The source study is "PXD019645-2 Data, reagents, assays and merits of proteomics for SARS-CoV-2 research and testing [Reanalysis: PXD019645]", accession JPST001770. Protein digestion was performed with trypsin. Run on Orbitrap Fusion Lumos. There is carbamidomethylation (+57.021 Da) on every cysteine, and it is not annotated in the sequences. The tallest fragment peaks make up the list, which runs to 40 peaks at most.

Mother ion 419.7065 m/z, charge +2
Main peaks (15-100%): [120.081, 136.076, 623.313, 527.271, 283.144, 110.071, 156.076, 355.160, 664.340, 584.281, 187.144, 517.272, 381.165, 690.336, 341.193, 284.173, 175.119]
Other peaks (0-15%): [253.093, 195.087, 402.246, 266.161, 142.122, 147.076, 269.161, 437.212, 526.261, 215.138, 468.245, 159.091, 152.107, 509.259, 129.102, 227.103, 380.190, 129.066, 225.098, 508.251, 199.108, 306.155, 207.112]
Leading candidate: SSFDNIR
Certainty: highly likely, 95%
Not ruled out: n/a
Explained intensity: 25%
Bond coverage: 4 of 6
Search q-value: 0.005
Neutral mass: 837.398 Da
Order not fixed by the main ion series: N5-I6
Identified fragments: 175.119 y1 +R, 402.246 y3 +NI, 517.272 y4 +D, 664.340 y5 +F, 147.076 a2, 120.081 immonium F